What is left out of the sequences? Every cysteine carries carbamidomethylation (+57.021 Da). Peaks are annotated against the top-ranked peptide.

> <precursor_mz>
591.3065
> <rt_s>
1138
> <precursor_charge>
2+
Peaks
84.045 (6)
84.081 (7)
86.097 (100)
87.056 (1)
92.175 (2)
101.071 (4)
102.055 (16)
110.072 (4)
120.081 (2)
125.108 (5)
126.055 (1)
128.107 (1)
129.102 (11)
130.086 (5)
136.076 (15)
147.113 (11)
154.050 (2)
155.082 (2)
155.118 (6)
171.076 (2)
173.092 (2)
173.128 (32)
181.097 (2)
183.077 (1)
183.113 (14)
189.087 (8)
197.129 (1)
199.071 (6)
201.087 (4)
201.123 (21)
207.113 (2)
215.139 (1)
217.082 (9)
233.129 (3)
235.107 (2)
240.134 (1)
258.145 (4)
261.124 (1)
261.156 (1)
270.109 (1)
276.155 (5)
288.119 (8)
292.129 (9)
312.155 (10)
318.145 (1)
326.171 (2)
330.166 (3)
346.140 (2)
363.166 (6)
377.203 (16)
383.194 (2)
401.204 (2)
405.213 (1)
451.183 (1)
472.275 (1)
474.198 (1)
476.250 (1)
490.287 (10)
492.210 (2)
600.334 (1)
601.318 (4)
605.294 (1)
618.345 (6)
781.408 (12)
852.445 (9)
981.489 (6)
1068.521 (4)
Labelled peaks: {"immonium E-H2O": 84.045, "immonium K-NH3": 84.081, "immonium L/I": 86.097, "immonium Q": 101.071, "immonium E": 102.055, "y1-H2O": 129.102, "y1-NH3": 130.086, "immonium Y": 136.076, "y1": 147.113, "int(EA-CO)": 173.092, "a2": 173.128, "int(EA-H2O)": 183.077, "b2-H2O": 183.113, "int(SE-CO)": 189.087, "int(IT-H2O)": 197.129, "int(SE-H2O)": 199.071, "int(EA)": 201.087, "b2": 201.123, "int(AY-CO)": 207.113, "int(IT)": 215.139, "int(SE)": 217.082, "int(AY)": 235.107, "y2-H2O": 258.145, "int(SEA-H2O)": 270.109, "y2": 276.155, "int(SEA)": 288.119, "int(YQ)": 292.129, "b3-H2O": 312.155, "b3": 330.166, "int(AYQ)": 363.166, "y3": 377.203, "b4-H2O": 383.194, "b4": 401.204, "int(YQI)": 405.213, "int(SEAY)": 451.183, "y4-H2O": 472.275, "int(AYQI)": 476.250, "y4": 490.287, "int(EAYQ)": 492.210, "y5-H2O": 600.334, "y5-NH3": 601.318, "y5": 618.345, "y6": 781.408, "y7": 852.445, "y8": 981.489, "y9": 1068.521}
Hits:
- LSEAYQITEK [99%]
Calculated monoisotopic mass: 1180.5976 Da; Intensity explained: 90%; Bonds covered: 9 of 9; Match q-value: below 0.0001; Source protein: Polyribonucleotide nucleotidyltransferase (pnp, B6ENE6); Position in protein: 255-264; Residues whose order the peaks leave open: none

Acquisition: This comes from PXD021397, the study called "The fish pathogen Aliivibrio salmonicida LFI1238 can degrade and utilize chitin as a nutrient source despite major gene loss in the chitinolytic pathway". Source organism: Aliivibrio salmonicida LFI1238. Conditions of this sample: strain: LFI1238; medium: minimal medium with 1% beta-chitin as sole carbon source; time: mid-exponential phase. Proteolysis was carried out with trypsin. The instrument in this experiment was Q Exactive; ions were fragmented by HCD.